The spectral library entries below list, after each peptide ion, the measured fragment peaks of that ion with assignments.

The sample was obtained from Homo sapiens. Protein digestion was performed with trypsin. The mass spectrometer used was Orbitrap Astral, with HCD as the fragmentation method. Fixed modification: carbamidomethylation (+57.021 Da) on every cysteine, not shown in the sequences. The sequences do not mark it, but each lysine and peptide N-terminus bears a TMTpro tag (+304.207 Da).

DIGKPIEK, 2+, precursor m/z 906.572
123.091 13
140.357 21
143.117 21
155.080 20
170.091 21
176.121 20
176.160 14
183.112 25
193.107 14
195.116 13
212.104 21
230.169 57
234.183 16
295.160 13
304.213 20
305.214 100 intact tag
334.215 25
352.735 42
360.257 14
374.232 18
382.138 22
388.249 27
388.288 80
417.249 17
419.259 40
451.320 55 y1
460.232 14
505.334 22 a2
533.330 47 b2
549.326 53
580.370 40 y2
590.346 17 b3
623.239 27
630.359 13
633.363 23
671.340 19
690.423 21
769.397 70
777.370 23
789.466 26
790.503 31 y4
850.336 31
890.468 21
994.663 25 a4
1022.658 88 b4
1032.656 17
1163.738 18
1214.754 19 b6-H2O
1229.735 13
1231.766 22
1233.768 21
1352.814 24
1392.908 18 y7
1419.835 18
1491.854 25
1604.991 29
1634.985 37
1649.734 27
1651.006 39
1652.996 22
1654.862 15
1655.060 47
1657.022 22
1677.980 22
Assignment confidence: confident

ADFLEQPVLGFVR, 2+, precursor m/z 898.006
110.071 50
115.086 12
120.080 89 imm F
136.075 45
159.091 23
175.118 34 y1
181.098 14
197.128 15
230.169 19
233.167 14
240.097 20
254.163 15
261.159 13
262.086 14
290.083 16
309.678 36
318.193 45
325.152 11
373.709 22
376.251 24 b1
388.288 14
418.297 11
433.244 13
447.241 29
451.319 12
490.293 49
491.276 39 b2
503.788 12
550.227 11
590.358 14
610.347 14 a3
618.360 28
691.642 13
731.887 11
732.424 19
746.409 40
751.431 22 b4
787.485 24 y7
812.172 16
826.065 14
831.493 19
836.789 13
837.063 14
848.740 12
856.697 11
872.446 17
876.451 11
880.471 25 b5
893.480 42
900.510 22
915.540 27 y8
952.503 12
955.813 15
980.545 17
1006.566 13
1008.533 27 b6
1044.577 18 y9
1081.561 13
1106.635 17
1304.738 100 y11
1563.845 12
1634.869 30
1635.879 71
1639.890 25
Assignment confidence: confident